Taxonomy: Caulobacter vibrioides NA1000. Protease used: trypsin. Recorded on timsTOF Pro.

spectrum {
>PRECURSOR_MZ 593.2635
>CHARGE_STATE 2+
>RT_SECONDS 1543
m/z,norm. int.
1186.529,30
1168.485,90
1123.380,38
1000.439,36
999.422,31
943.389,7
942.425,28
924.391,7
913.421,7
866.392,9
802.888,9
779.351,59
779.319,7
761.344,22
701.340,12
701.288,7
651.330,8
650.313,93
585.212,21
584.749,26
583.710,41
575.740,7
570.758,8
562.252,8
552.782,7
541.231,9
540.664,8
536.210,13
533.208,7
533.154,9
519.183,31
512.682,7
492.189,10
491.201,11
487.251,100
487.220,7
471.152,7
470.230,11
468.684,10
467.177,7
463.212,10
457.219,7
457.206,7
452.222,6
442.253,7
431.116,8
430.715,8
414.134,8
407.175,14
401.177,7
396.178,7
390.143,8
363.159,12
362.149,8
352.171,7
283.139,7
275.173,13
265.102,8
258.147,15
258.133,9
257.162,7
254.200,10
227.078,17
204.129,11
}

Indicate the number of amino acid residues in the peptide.
9 residues.

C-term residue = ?
The residue is lysine (K).

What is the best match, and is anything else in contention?
WGYEYPDQK [99%]

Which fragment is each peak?
y2-H2O+ (257.162), y2-NH3+ (258.147), y2+ (275.173), b3+ (407.175), y4-NH3+ (470.230), y4+ (487.251), b4+ (536.210), parent-NH3++ (584.749), y5+ (650.313), y6-H2O+ (761.344), y6+ (779.351), y7+ (942.425)

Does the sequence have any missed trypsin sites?
There are none.

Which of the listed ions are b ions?
b3 and b4.

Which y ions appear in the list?
y2, y4, y5, y6 and y7.